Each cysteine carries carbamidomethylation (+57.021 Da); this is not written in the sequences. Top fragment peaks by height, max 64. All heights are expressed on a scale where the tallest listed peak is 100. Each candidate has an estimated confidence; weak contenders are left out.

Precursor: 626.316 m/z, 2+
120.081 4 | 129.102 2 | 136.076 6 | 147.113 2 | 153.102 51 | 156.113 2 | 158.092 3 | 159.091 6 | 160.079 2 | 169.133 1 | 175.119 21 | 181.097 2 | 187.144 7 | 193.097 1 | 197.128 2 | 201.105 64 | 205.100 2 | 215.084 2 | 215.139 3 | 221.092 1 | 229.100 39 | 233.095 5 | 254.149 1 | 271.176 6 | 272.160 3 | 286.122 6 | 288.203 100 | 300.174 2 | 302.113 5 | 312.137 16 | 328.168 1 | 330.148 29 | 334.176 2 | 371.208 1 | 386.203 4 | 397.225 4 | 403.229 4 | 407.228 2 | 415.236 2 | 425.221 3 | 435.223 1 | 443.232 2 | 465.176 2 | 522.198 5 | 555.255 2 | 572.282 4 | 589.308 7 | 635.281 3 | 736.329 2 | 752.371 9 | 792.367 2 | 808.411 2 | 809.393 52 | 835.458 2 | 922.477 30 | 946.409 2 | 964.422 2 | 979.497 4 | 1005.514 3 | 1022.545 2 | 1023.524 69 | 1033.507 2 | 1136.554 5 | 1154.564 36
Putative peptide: PMTLGYWDIR - moderate / PMTLGYWN(+0.98)IR - very low
More than one peptide fits the precursor and some of the fragments.
Fragment annotation for the leading candidate: 136.076 -> imm(Y); 158.092 -> y1-NH3; 159.091 -> imm(W); 175.119 -> y1; 187.144 -> int(TL-CO); 193.097 -> int(GY-CO); 197.128 -> int(TL-H2O); 201.105 -> a2; 205.100 -> int(MT-CO); 215.084 -> int(MT-H2O); 215.139 -> int(TL); 221.092 -> int(GY); 229.100 -> b2; 233.095 -> int(MT); 254.149 -> int(TLG-H2O); 271.176 -> y2-NH3; 272.160 -> int(TLG); 288.203 -> y2; 302.113 -> int(WD); 312.137 -> b3-H2O; 330.148 -> b3; 334.176 -> int(LGY); 386.203 -> y3-NH3; 403.229 -> y3; 415.236 -> a4; 425.221 -> b4-H2O; 435.223 -> int(TLGY); 443.232 -> b4; 465.176 -> int(YWD); 522.198 -> int(GYWD); 572.282 -> y4-NH3; 589.308 -> y4; 752.371 -> y5; 792.367 -> y6-NH3; 809.393 -> y6; 922.477 -> y7; 946.409 -> b8-H2O; 964.422 -> b8; 1005.514 -> y8-H2O; 1023.524 -> y8; 1136.554 -> y9-H2O; 1154.564 -> y9

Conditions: Taxon: Homo sapiens. Sample details: clinical group: histologically normal; time: adult; material: testis; extract: SDS-PAGE gel protein fractionation; method: gel fractionation, LTQ Orbitrap Elite; fraction: 19. Cleavage enzyme: trypsin. Fragmentation was done with HCD.